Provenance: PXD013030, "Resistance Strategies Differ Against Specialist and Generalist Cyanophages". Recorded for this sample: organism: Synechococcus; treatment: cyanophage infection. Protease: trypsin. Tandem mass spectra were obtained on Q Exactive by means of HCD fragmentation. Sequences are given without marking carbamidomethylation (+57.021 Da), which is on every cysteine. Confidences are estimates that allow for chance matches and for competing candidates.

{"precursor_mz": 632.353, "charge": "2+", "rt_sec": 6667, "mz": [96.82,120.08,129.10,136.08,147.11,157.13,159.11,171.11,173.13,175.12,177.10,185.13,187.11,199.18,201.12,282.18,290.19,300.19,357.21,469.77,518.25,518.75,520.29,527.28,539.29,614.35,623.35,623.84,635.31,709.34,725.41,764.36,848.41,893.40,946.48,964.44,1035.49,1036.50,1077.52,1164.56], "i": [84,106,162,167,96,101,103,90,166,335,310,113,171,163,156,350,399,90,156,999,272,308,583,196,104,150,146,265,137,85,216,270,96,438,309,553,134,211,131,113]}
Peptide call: LPDGRPAVPWR
ID confidence: strong, 90%
Other contenders: -
Explained intensity: 25%; Bond coverage: 4 of 10; Precursor neutral mass: 1262.691 Da
Assigned peaks:
175.12  y1
469.77  y8 2+
527.28  y9 2+
539.29  b5
623.35  parent-H2O 2+
623.84  parent-NH3 2+
725.41  y6